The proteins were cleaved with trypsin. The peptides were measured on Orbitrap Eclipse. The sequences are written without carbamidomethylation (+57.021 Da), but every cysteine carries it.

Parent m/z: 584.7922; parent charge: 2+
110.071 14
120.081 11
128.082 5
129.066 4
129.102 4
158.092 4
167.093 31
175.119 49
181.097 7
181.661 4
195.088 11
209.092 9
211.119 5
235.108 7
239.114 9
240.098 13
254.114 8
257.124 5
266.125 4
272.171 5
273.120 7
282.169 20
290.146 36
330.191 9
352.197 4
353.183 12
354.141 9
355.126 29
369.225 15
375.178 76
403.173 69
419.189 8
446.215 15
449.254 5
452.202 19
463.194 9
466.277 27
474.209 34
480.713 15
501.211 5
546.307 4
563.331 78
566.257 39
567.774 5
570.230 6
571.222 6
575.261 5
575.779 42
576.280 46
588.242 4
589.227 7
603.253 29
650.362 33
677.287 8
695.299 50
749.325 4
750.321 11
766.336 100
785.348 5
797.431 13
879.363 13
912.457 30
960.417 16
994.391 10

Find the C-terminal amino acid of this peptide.
Arginine, written R.

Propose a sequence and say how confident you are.
QQDFSPPPPR
ID confidence: confident
Close rivals: -

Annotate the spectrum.
imm F at 120.081 | y(1)-17 at 158.092 | y(1) at 175.119 | b(2)-18 at 239.114 | b(2)-17 at 240.098 | b(2) at 257.124 | y(2) at 272.171 | y(5)^2 at 282.169 | y(3)-17 at 352.197 | b(3)-18 at 354.141 | b(3)-17 at 355.126 | y(3) at 369.225 | y(4)-17 at 449.254 | y(4) at 466.277 | b(4)-18 at 501.211 | y(5)-17 at 546.307 | y(5) at 563.331 | p-17^2 at 576.280 | b(5)-18 at 588.242 | b(5)-17 at 589.227 | y(6) at 650.362 | y(7) at 797.431 | y(8) at 912.457

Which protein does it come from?
Dihydroxy-acid dehydratase (ilvD, P9WKJ5), residues 543 to 552.